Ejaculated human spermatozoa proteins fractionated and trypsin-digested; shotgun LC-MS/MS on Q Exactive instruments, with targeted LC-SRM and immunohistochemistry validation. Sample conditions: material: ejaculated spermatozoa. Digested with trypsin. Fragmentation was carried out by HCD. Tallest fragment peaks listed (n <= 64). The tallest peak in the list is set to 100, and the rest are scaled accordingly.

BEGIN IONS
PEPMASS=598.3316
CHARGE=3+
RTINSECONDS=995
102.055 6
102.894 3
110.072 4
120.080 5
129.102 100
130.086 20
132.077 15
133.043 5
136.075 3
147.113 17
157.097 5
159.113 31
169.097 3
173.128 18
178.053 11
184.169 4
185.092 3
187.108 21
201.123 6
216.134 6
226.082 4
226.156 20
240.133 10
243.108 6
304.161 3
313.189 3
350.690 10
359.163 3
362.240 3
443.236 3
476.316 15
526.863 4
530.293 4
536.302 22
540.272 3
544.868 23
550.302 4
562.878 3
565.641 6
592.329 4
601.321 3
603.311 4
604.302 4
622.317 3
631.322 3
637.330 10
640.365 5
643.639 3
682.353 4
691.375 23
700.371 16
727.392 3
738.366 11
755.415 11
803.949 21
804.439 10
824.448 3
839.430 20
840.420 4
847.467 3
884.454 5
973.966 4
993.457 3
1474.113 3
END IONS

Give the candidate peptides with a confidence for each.
VSPKSVVEKTTSGMSKK
Certainty: 99%

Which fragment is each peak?
ion	m/z
y1	147.11
y3	362.24
y5	550.30
y6	637.33
y8	839.43
y13²⁺	691.38
y14²⁺	755.42
y15²⁺	803.95
y15³⁺	536.30
y16²⁺	847.47
b2	187.11
y1-H2O	129.10
y1-NH3	130.09
y10-NH3²⁺	540.27
b2-H2O	169.10
a2	159.11
precursor-H2O³⁺	592.33
internal SPK	313.19
internal PKSVVE	640.37
immonium E	102.06